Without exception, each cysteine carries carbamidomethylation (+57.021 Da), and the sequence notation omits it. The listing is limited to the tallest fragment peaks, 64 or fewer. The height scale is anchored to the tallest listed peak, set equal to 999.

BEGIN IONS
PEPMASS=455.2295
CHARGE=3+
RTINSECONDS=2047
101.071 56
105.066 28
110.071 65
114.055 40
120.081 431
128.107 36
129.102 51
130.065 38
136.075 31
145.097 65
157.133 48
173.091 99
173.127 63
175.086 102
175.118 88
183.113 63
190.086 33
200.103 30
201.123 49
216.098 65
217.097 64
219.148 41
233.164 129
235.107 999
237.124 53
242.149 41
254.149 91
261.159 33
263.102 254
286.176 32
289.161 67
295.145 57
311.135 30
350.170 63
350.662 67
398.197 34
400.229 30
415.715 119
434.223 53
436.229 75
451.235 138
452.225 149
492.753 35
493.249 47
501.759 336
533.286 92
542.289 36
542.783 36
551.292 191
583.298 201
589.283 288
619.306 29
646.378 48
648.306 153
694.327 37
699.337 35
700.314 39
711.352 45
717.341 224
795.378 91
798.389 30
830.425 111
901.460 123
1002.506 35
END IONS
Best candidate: DFVTALQHYNR
ID confidence: very high
Competing matches: none found
Chemical formula: C61H90N18O18
Precursor error: -1.0 ppm
Share of listed intensity explained: 70%
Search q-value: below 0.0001
From protein: Stress-induced-phosphoprotein 1 (NEZAVI_LOCUS11885, A0A9P0HJV6)
Organism: Nezara viridula
Precursor neutral mass: 1362.667 Da
Residues the ladder does not order: D1-F2
Labelled peaks:
- 101.071: immonium Q
- 110.071: immonium H
- 120.081: immonium F
- 136.075: immonium Y
- 145.097: int(TA-CO)
- 173.091: int(TA)
- 173.127: int(VT-CO)
- 175.118: y1
- 183.113: int(VT-H2O)
- 201.123: int(VT)
- 235.107: a2
- 242.149: int(LQ)
- 263.102: b2
- 286.176: int(TAL)
- 289.161: y2
- 295.145: y4^2+
- 350.662: y5-NH3^2+
- 415.715: y6^2+
- 451.235: y7^2+
- 452.225: y3
- 492.753: y8-H2O^2+
- 493.249: y8-NH3^2+
- 501.759: y8^2+
- 542.289: y9-H2O^2+
- 542.783: y9-NH3^2+
- 551.292: y9^2+
- 589.283: y4
- 700.314: y5-NH3
- 717.341: y5
- 830.425: y6
- 901.460: y7
- 1002.506: y8

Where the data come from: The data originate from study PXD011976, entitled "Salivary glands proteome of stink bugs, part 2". The sample was taken from Nezara viridula. Sample conditions: material: salivary glands; sex and stage: mature female; extract: soluble protein extract, trypsin digest. The proteins underwent trypsin digestion. Recorded on Q Exactive Plus.